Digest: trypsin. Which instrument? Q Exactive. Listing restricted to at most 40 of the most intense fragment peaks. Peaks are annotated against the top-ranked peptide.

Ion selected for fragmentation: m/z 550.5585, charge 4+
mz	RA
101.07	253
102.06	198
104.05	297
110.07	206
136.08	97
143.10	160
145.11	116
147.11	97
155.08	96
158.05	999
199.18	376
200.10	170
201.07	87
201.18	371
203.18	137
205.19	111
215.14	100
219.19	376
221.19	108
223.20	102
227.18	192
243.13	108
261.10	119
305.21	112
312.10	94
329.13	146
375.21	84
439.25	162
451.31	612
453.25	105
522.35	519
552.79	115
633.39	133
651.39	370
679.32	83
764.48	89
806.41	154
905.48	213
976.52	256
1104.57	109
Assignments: y1 (451.31), y2 (522.35), y3 (651.39), y4 (764.48), b2 (227.18), b7 (806.41), b8 (905.48), b8²⁺ (453.25), b9 (976.52), b10 (1104.57), b10²⁺ (552.79), y3-H2O (633.39), a2 (199.18), AQ internal (200.10), LE-CO internal (215.14), LE internal (243.13), imm Q (101.07), imm E (102.06), imm M (104.05), imm H (110.07), cleaved tag (305.21)
Peptide candidates:
#1 ILEAHQNVAQMSLIEAK(itraq8) (99%)
Modifications: an iTRAQ 8-plex tag on K17
Formula: C89[13C]7H163N26[15N]O29S
Monoisotopic mass: 2198.2036 Da
Matched intensity: 57%
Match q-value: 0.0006